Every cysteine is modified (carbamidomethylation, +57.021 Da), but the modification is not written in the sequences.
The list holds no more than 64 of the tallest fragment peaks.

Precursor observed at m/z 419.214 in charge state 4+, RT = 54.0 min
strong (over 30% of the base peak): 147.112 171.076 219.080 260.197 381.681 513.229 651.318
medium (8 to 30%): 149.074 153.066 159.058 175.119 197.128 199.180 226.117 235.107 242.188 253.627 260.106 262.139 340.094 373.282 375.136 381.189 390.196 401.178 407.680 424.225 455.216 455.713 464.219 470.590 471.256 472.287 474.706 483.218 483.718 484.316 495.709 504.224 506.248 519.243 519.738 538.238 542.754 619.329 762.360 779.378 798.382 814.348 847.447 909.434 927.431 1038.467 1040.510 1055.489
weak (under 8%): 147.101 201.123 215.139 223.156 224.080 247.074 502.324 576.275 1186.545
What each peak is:
  147.112 y1 +K
  260.197 y2 +I
  373.282 y3 +I
  502.324 y4 +E
  247.074 b2 +DM
  375.136 b3 +Q
  455.713 b7(2+)
  513.229 b8(2+) +D
  242.188 y2-H2O
  484.316 y4-H2O
  504.224 b8-H2O(2+)
  219.080 a2
  401.178 int(RED)
  538.238 int(HRED)
Suggested sequence: DMQLHREDFEIIK
Estimated confidence: 99%
Modified residues: none
Formula: C73H116N20O23S
Calculated mass: 1672.8243 Da
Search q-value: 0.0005
Observed mass: 1672.827 Da

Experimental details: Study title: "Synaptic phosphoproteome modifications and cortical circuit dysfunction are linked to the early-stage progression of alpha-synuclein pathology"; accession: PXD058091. Sample species: Mus musculus. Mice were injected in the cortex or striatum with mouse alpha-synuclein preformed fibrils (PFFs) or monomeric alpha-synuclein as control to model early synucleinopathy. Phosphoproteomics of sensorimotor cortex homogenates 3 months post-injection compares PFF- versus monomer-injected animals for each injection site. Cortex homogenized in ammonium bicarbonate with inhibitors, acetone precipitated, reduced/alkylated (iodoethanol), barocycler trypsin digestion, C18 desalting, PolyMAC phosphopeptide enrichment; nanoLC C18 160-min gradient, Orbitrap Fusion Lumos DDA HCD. Recorded for this sample: strain: C57; material: sensorimotor cortex homogenate; treatment: alpha-synuclein preformed fibrils; time: 3 months post-injection; extract: phosphopeptide enrichment (PolyMAC). The peptides come from proteins digested with trypsin. The instrument in this experiment was Orbitrap Fusion Lumos; ions were fragmented by HCD.